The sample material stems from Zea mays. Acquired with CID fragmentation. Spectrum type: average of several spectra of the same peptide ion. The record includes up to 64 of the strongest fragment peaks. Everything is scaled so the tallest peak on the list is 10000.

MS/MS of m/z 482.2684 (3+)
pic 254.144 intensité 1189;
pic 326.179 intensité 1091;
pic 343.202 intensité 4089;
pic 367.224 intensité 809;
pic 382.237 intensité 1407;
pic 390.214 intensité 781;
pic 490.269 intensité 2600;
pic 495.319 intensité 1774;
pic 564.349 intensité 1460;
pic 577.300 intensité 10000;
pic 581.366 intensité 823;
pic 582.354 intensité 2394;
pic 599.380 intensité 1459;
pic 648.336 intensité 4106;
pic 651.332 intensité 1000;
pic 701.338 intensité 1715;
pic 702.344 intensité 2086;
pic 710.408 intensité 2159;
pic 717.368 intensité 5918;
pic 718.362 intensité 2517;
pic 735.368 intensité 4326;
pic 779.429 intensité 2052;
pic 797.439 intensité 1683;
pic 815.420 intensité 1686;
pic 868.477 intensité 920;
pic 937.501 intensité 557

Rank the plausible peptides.
KPGVLSQSASFPAR [very high, 99%]

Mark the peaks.
254.144 (PGV internal) | 326.179 (y3-NH3) | 343.202 (y3) | 367.224 (PGVL internal) | 382.237 (b4) | 390.214 (b8-H2O²⁺) | 490.269 (y4) | 495.319 (b5) | 577.300 (y5) | 582.354 (b6) | 648.336 (y6) | 710.408 (b7) | 735.368 (y7) | 779.429 (b8-H2O) | 797.439 (b8) | 868.477 (b9) | 937.501 (b10-H2O)

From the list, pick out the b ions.
b4, b5, b6, b7, b8 and b9.

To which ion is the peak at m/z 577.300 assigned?
The ion observed at m/z 577.300 is y5. It represents the last 5 residues (SFPAR), charge 1+.